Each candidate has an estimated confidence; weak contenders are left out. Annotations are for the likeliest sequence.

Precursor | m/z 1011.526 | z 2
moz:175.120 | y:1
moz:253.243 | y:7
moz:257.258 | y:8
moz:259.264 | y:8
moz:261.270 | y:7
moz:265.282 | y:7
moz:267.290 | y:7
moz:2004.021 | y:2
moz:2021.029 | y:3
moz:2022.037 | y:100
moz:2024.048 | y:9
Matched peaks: [(175.120, "y1"), (2022.037, "parent")]
Peptide: (tmtpro)-TAGPQSQVLC(cam)GVVMDR (prob. 60%); alternatively anything else (prob. 40%)

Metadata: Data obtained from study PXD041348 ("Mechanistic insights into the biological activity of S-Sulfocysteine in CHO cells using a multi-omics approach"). The sample under study is from Cricetulus griseus. Conditions of this sample: run type: fraction series; strain: CHO-K1 GS; material: cells; extract: tryptic peptides, high pH reversed-phase fraction; fraction: fraction 3. Proteolytic enzyme: trypsin. Measured on timsTOF Pro.